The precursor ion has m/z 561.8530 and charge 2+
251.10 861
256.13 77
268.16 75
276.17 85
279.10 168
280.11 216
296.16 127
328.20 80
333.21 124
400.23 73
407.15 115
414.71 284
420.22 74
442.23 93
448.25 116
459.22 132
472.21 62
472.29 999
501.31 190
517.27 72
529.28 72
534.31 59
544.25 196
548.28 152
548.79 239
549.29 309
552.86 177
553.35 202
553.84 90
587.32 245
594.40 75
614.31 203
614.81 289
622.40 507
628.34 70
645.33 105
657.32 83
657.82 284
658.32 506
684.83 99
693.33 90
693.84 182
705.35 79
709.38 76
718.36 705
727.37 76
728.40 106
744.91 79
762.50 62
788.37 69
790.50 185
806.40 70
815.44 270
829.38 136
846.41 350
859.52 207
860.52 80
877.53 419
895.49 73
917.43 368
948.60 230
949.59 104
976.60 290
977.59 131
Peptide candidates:
- RPGVLVPASVK - 90%
Mods: none
Chemical formula: C51H91N15O13
Mass error: -0.6 ppm
Share of listed intensity explained: 19%
Bonds covered: 4 of 10
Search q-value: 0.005
Protein match: Stringent starvation protein B (MXAN_2058, Q1DAN6)
Residues: 30-40
Organism: Myxococcus xanthus
Observed mass: 1121.691 Da
Identified fragments: [(333.21, "y3"), (501.31, "y5"), (622.40, "b6"), (790.50, "b8"), (877.53, "b9"), (976.60, "b10"), (948.60, "y10-H2O"), (859.52, "b9-H2O"), (762.50, "a8"), (553.35, "p-NH3 2+")]
Probable second peptide in the scan: DYQMDPVTR, charge 2, m/z 562.76; its peaks: y2 276.17, b2 279.10, y4 472.29, y5 587.32, y6 718.36, y7 846.41

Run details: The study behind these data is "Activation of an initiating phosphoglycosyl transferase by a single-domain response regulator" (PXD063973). The biological source of the sample is Myxococcus xanthus DK 1622. Cleaved with trypsin. Instrument: Orbitrap Exploris 480 (fragmentation by HCD).